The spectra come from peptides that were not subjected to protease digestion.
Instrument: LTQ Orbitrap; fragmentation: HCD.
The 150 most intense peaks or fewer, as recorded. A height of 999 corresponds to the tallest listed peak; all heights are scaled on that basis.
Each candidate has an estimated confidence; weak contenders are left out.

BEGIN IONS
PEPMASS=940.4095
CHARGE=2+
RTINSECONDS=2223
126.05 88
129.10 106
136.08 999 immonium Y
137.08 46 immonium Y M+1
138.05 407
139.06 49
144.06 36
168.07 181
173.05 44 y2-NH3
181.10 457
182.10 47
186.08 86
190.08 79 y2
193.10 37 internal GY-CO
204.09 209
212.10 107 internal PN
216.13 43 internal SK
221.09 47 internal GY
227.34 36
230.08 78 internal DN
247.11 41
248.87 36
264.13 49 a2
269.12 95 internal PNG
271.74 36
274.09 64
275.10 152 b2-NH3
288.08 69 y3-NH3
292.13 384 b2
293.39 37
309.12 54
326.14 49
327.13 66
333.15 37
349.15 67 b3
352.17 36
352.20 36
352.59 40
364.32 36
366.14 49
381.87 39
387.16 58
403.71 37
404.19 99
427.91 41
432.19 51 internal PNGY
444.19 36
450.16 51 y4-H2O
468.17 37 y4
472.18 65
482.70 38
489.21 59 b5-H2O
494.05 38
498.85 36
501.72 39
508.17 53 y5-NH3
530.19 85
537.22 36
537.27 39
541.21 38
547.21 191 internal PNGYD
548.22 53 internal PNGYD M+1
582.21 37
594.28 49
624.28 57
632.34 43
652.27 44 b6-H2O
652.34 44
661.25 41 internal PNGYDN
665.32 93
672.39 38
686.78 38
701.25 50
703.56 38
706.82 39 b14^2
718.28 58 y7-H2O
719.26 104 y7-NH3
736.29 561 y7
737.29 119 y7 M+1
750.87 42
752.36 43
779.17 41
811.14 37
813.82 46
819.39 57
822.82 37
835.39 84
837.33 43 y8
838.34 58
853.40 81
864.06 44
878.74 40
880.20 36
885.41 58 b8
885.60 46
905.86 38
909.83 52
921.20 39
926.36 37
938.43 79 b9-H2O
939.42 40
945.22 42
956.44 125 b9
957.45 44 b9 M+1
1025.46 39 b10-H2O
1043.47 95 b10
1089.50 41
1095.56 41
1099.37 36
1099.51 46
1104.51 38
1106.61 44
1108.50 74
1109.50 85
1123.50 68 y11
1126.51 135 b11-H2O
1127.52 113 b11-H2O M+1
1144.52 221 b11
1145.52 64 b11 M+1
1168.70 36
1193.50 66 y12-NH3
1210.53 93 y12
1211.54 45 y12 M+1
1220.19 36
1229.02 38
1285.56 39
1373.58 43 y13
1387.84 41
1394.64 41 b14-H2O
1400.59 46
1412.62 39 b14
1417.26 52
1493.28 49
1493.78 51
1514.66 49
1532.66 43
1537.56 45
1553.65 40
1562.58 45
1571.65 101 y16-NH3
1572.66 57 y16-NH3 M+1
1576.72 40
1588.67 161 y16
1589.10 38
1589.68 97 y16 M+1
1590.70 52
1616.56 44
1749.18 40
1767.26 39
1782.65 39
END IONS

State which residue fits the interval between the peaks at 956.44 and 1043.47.
The observed gap, 87.03, agrees with the residue mass of serine (S), 87.03.

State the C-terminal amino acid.
Residue: glycine (G).

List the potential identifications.
YQGGTYSKASTPNGYDNG [very strong]

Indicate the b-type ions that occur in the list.
b2, b3, b8, b9, b10, b11 and b14.